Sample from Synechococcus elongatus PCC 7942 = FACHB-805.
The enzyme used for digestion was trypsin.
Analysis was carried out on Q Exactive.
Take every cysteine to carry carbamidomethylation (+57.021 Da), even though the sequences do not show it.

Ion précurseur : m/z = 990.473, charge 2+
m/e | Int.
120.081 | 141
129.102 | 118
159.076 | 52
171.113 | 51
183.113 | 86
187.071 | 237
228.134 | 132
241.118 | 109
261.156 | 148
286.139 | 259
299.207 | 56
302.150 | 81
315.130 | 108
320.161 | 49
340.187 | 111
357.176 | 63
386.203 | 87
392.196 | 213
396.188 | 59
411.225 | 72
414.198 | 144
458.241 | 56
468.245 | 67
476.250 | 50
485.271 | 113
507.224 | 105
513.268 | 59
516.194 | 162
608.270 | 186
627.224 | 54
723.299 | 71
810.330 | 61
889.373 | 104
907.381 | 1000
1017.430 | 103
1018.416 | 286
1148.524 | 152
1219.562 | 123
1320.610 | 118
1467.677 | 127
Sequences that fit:
  GEVAGVFTAIQPSDTDMGGK (high, 99%)
Chemical formula: C84H134N22O31S
Calculated monoisotopic mass: 1978.9306 Da
Backbone bonds with an ion: 15 of 19
Organism: Synechococcus elongatus
Observed mass: 1978.931 Da
Stretches of unproven order: G1-E2, I10-Q11, G18-K20
Labelled peaks:
261.16: y3 +GGK
392.20: y4 +M
507.22: y5 +D
608.27: y6 +T
723.30: y7 +D
810.33: y8 +S
907.38: y9 +P
1148.52: y11 +IQ
1219.56: y12 +A
1320.61: y13 +T
1467.68: y14 +F
187.07: b2 +GE
286.14: b3 +V
357.18: b4 +A
414.20: b5 +G
513.27: b6 +V
129.10: y1-H2O
889.37: y9-H2O
1017.43: y10-H2O
1018.42: y10-NH3
396.19: b5-H2O
159.08: a2
386.20: a5
485.27: a6
171.11: internal VA
228.13: internal VAG
302.15: internal FTA-H2O
320.16: internal FTA
516.19: internal PSDTD
120.08: Imm-F